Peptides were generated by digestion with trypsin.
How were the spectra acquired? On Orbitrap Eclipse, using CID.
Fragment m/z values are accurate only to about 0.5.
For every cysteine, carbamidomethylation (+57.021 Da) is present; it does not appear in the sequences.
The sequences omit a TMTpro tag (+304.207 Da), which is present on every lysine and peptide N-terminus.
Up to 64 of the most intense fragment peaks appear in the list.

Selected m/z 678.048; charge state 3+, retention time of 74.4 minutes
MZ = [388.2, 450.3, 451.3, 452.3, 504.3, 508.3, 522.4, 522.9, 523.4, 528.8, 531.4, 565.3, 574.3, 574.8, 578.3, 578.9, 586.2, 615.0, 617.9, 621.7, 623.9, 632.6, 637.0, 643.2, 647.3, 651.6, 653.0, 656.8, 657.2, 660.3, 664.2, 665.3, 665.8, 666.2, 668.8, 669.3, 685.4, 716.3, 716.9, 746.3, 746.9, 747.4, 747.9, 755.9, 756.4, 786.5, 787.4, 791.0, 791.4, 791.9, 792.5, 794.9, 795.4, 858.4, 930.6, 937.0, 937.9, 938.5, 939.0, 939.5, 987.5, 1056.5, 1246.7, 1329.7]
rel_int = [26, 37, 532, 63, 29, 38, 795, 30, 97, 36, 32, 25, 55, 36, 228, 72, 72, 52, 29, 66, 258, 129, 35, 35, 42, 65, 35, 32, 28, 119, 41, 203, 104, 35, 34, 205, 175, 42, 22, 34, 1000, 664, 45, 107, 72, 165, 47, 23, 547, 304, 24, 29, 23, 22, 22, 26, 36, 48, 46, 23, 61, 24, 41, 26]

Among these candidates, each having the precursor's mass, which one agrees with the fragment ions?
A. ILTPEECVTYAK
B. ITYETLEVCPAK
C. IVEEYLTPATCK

The answer is A. Match counts for b and y ions: 10 for A, 3 for B and 2 for C.

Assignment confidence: firm, 99%
Annotated peaks:
  451.3 y1
  522.4 y2
  685.4 y3
  786.5 y4
  531.4 b2
  632.6 b3
  987.5 b6
  1246.7 b8
  623.9 b8++
  755.9 b10++
  791.4 b11++
  504.3 y2-H2O
  1329.7 b9-H2O
  665.3 b9-H2O++
  746.9 b10-H2O++
  452.3 y1 isotope
  787.4 y4 isotope